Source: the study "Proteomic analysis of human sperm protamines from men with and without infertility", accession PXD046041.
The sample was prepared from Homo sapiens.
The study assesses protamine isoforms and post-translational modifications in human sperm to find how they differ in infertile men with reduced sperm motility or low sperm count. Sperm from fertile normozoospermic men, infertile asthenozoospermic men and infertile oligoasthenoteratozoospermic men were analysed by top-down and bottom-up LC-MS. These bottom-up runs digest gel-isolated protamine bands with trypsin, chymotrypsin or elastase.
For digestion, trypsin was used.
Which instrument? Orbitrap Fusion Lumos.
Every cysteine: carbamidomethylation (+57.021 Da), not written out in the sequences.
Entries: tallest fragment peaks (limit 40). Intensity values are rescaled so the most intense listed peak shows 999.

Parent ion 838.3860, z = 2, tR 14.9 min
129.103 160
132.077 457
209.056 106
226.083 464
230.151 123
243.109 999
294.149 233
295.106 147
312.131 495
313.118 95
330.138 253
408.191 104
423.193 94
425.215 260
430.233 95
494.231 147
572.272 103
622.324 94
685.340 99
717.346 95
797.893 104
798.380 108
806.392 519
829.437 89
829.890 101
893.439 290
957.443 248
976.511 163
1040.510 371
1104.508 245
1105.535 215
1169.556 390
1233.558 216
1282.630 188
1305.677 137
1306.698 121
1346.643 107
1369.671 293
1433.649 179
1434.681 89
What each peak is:
- 243.109: b2
- 806.392: p-CH4SO^2+
- 312.131: b3-H2O
- 226.083: b2-NH3
- 1169.556: y10-CH4SO
- 1040.510: y9-CH4SO
- 1369.671: y12-CH4SO
- 893.439: y8-CH4SO
- 425.215: b4-H2O
- 330.138: b3
- 957.443: y8
- 1104.508: y9
- 294.149: y2
- 1233.558: y10
- 1433.649: y12
- 129.103: y1-H2O
- 494.231: y4
- 230.151: y2-CH4SO
- 1346.643: y11
- 572.272: b5
- 685.340: y12-CH4SO^2+
- 313.118: b3-NH3
- 717.346: y12^2+
- 430.233: y4-CH4SO
- 423.193: y3
- 622.324: y5
Assignment: NQSLEFSTM(ox)KAEM(ox)K (99%)
Modifications: oxidation on M9 and oxidation on M13; Formula: C69H114N18O26S2; Error: -1.1 ppm; Intensity explained: 76%; Backbone bonds with an ion: 9 of 13; Measured neutral mass: 1674.757 Da; Order not fixed by the main ion series: N1-Q2, S7-M9, M13-K14